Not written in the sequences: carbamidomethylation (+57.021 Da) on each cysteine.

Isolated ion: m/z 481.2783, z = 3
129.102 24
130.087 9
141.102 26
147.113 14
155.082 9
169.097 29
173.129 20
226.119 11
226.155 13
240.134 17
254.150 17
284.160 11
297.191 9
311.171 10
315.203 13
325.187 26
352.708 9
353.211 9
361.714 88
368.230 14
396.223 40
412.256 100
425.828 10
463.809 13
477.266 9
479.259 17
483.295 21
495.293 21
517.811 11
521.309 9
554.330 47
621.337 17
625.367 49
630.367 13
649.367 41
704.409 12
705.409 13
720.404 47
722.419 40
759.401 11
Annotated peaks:
| m/z | ion |
|---|---|
| 129.102 | y1-H2O+ |
| 130.087 | y1-NH3+ |
| 141.102 | internal AP-CO |
| 147.113 | y1+ |
| 155.082 | internal PG |
| 169.097 | internal AP |
| 226.119 | internal APG |
| 226.155 | a3+ |
| 240.134 | internal AAP |
| 254.150 | b3+ |
| 297.191 | y3-H2O+ |
| 311.171 | internal APAA |
| 315.203 | y3+ |
| 325.187 | internal PGVA |
| 361.714 | y8++ |
| 396.223 | internal PGVAA |
| 412.256 | y4+ |
| 483.295 | y5+ |
| 495.293 | b6+ |
| 554.330 | y6+ |
| 625.367 | y7+ |
| 649.367 | b8+ |
| 720.404 | b9+ |
| 722.419 | y8+ |
Rank 1: VPGVAAPGAPAAAPPAK [almost certain]
Theoretical neutral mass: 1440.8089 Da
Explained intensity: 78%
Cleavages seen: 10 of 16
Species: Homo sapiens
Residues whose order the peaks leave open: V1-G3, V4-A6, P7-G8, P15-A16

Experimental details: Sample source (organism): Homo sapiens. Fragmentation by HCD.